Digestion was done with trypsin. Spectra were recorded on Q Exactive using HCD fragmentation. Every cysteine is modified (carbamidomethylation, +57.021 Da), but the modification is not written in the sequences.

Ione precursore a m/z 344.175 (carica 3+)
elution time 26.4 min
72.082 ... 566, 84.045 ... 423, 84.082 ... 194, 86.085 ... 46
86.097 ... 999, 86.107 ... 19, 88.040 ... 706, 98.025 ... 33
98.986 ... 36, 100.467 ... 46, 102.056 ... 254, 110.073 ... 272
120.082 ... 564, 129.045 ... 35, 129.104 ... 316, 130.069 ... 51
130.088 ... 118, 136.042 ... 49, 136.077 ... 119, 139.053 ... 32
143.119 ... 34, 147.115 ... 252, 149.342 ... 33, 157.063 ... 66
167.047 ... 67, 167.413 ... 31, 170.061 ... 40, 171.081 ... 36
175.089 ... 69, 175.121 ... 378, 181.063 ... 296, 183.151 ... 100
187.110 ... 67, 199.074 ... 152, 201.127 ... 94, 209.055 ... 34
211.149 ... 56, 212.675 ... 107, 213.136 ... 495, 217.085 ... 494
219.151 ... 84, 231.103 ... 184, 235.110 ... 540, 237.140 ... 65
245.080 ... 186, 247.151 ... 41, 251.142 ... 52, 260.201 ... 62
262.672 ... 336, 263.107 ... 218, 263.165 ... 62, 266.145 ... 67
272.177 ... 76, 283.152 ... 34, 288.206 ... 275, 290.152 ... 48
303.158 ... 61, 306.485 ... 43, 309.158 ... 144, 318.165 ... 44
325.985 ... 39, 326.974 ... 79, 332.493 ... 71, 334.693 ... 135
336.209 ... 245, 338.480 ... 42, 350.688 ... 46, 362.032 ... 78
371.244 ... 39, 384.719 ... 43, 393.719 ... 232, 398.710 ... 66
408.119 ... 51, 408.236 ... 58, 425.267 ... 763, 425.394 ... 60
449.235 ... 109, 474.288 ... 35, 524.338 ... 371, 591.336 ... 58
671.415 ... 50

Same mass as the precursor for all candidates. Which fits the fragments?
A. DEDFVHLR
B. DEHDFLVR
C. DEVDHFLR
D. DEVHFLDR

Selected: A, DEDFVHLR.

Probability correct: 99%
Annotated peaks:
m/z 175.12: y(1) +R
m/z 288.21: y(2) +L
m/z 425.27: y(3) +H
m/z 213.14: y(3)(2+)
m/z 524.34: y(4) +V
m/z 262.67: y(4)(2+)
m/z 671.42: y(5) +F
m/z 336.21: y(5)(2+)
m/z 393.72: y(6)(2+) +D
m/z 245.08: b(2) +DE
m/z 408.24: y(3)-NH3
m/z 384.72: y(6)-H2O(2+)
m/z 449.24: y(7)-H2O(2+)
m/z 88.04: a(1)
m/z 217.09: a(2)
m/z 235.11: internal DF-CO
m/z 237.14: internal VH
m/z 263.11: internal DF
m/z 72.08: imm(V)
m/z 84.05: imm(E-H2O)
m/z 86.10: imm(L/I)
m/z 102.06: imm(E)
m/z 110.07: imm(H)
m/z 120.08: imm(F)